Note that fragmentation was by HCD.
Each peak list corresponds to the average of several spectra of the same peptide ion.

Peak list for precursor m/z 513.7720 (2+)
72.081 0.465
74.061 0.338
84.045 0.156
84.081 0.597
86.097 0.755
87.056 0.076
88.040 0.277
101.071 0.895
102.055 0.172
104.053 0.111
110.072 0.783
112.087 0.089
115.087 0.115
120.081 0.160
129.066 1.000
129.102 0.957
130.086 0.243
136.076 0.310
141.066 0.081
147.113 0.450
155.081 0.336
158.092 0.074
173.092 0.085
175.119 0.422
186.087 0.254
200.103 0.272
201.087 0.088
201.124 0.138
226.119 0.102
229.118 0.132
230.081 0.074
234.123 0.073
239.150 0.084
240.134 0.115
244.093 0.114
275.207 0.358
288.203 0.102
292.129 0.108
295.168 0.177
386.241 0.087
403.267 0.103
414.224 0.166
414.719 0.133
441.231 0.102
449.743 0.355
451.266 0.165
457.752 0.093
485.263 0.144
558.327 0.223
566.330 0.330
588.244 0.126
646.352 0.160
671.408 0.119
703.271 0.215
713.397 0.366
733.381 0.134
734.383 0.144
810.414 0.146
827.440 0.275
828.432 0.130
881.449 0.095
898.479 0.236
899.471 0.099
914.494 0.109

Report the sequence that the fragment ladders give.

At charge 2+, a precursor m/z of 513.7720 gives a neutral mass of 1025.529 Da.

y series | from C-terminus | start H2O + H+ (19.018):
y1 147.113: +128.095 = K
y2 275.207: +128.094 = K
y3 403.267: +128.060 = Q
y4 566.330: +163.063 = Y
y5 713.397: +147.067 = F
y6 827.440: +114.043 = N
y7 898.479: +71.039 = A
Gap from the last y ion to MH+: 128.06 = tentatively Q, or A + G, order unknown

b series read N-terminus first; origin at a proton (1.007):
b? 129.066: +128.059 = tentatively Q, or A + G, order unknown
b? 200.103: +71.037 = A

That gives [gap 128.059]ANFYQKK; these steps do not settle the rest.

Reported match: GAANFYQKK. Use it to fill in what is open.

128.059: GA, 128.059 by calculation
Its calculated mass is 1025.529 Da, and the precursor gives 1025.529.

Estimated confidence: 99%
Marked peaks:
mz,ion
84.05,imm Q-NH3
84.08,imm K-NH3
87.06,imm N
101.07,a(2)
120.08,imm F
129.07,b(2)
129.10,y(1)-H2O
130.09,y(1)-NH3
136.08,imm Y
147.11,y(1)
200.10,b(3)
275.21,y(2)
386.24,y(3)-NH3
403.27,y(3)
414.22,y(6) 2+
414.72,y(6) 2+ isotope
441.23,y(7)-NH3 2+
449.74,y(7) 2+
485.26,y(8) 2+
566.33,y(4)
713.40,y(5)
810.41,y(6)-NH3
827.44,y(6)
828.43,y(6) isotope
881.45,y(7)-NH3
898.48,y(7)
899.47,y(7) isotope